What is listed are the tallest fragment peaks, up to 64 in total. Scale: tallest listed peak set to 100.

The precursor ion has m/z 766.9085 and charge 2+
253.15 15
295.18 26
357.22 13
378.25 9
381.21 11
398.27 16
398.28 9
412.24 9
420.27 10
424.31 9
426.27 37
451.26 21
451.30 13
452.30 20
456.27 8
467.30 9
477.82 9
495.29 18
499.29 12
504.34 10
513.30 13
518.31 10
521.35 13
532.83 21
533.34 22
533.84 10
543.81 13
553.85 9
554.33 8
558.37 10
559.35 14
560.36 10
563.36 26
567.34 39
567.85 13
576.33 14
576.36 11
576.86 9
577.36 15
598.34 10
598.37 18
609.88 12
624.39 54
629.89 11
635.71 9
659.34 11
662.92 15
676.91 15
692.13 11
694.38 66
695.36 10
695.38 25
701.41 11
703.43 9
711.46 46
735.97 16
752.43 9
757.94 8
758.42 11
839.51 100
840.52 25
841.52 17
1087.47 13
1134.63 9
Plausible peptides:
  TIVHFLQPQSISY (confident, 99%)
Mods: none
Chemical formula: C72H109N17O20
Error: -0.7 ppm
Backbone bonds with an ion: 4 of 12
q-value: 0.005
Protein: Putative Xaa-Pro aminopeptidase FRA1 (FRA1, Q07825)
Protein positions: 727-739
Peptide ends: one end was not made by the enzyme
Peaks accounted for:
253.15 15 unknown
295.18 26 unknown
357.22 13 unknown
378.25 9 unknown
381.21 11 unknown
398.27 16 unknown
398.28 9 unknown
412.24 9 unknown
420.27 10 unknown
424.31 9 unknown
426.27 37 unknown
451.26 21 b4+
451.30 13 unknown
452.30 20 unknown
456.27 8 unknown
467.30 9 unknown
477.82 9 unknown
495.29 18 unknown
499.29 12 unknown
504.34 10 unknown
513.30 13 unknown
518.31 10 unknown
521.35 13 unknown
532.83 21 unknown
533.34 22 unknown
533.84 10 unknown
543.81 13 unknown
553.85 9 unknown
554.33 8 unknown
558.37 10 unknown
559.35 14 unknown
560.36 10 unknown
563.36 26 unknown
567.34 39 b10-H2O++
567.85 13 unknown
576.33 14 unknown
576.36 11 unknown
576.86 9 unknown
577.36 15 unknown
598.34 10 unknown
598.37 18 b5+
609.88 12 unknown
624.39 54 unknown
629.89 11 unknown
635.71 9 unknown
659.34 11 unknown
662.92 15 unknown
676.91 15 unknown
692.13 11 unknown
694.38 66 y6+
695.36 10 y6+ 13C
695.38 25 unknown
701.41 11 unknown
703.43 9 unknown
711.46 46 b6+
735.97 16 unknown
752.43 9 unknown
757.94 8 prec-H2O++
758.42 11 unknown
839.51 100 b7+
840.52 25 b7+ 13C
841.52 17 unknown
1087.47 13 unknown
1134.63 9 b10-NH3+

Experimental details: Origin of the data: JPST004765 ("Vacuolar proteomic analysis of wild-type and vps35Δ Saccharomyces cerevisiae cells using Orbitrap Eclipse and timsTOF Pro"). The specimen is from Saccharomyces cerevisiae. Sample conditions: strain: BY4741; material: isolated vacuoles; genotype: wild type; time: stationary phase. Digest: trypsin. Low-resolution MS/MS; allow 0.5 m/z on fragment masses.